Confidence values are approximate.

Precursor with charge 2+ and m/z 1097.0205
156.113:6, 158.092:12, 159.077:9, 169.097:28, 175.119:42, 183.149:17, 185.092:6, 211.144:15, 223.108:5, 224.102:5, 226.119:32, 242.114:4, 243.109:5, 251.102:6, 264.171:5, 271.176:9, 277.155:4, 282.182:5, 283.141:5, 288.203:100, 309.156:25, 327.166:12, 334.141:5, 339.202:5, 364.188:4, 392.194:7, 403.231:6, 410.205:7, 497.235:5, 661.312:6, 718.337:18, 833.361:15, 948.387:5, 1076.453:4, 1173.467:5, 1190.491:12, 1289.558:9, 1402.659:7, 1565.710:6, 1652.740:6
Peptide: IPAGTTSYLVNQDDEE[Carbamidomethyl]DLR, probability 0.20; LPAGTTSYLVNQDDEE[Carbamidomethyl]DLR, probability 0.20; IPAGTTSYLVNQDDE[Carbamidomethyl]EDLR, probability 0.20; IPAGTTSYLVNQDD[Carbamidomethyl]EEDLR, probability 0.05; other, probability 0.35
Precursor neutral mass: 2192.026 Da
Matched peaks (top candidate): 288.20 [y2] | 175.12 [y1] | 226.12 [internal PAG] | 169.10 [internal PA] | 718.34 [y5] | 183.15 [a2] | 833.36 [y6] | 211.14 [b2] | 327.17 [internal PAGT] | 1190.49 [y9] | 158.09 [y1-NH3] | 271.18 [y2-NH3] | 1289.56 [y10] | 159.08 [internal GT] | 403.23 [y3] | 1652.74 [y13] | 1565.71 [y12] | 251.10 [internal SY] | 243.11 [internal NQ] | 1173.47 [y9-NH3] | 223.11 [internal SY-CO] | 339.20 [b4] | 948.39 [y7] | 282.18 [b3] | 264.17 [b3-H2O] | 364.19 [internal SYL] | 1076.45 [y8] | 277.16 [internal YL]

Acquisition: Proteolysis: trypsin. Which fragmentation method? HCD.